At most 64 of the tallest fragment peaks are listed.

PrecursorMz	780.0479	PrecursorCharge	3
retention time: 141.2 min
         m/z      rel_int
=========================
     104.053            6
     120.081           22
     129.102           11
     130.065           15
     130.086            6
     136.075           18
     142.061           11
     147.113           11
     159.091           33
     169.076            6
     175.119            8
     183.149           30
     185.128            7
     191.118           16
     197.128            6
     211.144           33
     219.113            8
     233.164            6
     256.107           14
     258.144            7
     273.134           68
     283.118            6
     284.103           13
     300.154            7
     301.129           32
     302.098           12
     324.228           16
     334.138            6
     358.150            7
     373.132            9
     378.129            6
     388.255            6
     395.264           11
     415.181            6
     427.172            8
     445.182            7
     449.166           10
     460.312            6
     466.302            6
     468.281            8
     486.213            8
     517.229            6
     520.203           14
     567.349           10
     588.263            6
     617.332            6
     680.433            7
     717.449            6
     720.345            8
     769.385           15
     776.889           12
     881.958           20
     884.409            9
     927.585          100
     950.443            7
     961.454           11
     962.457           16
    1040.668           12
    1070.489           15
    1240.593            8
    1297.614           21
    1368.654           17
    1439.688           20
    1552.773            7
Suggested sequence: not identified
Neutral mass: 2337.122 Da

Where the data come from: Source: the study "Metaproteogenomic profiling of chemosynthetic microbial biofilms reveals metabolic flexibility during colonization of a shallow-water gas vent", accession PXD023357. The sample: organism: microbial mat metagenome (Epsilon- and Gammaproteobacteria); material: filamentous microbial biofilm; setting: shallow-water marine gas vent, about 3 m depth; extract: total protein, Laemmli buffer and urea, in-gel trypsin digest; method: label-free nanoLC-MS/MS, C18, Q Exactive HF, data-dependent acquisition. For digestion, trypsin was used.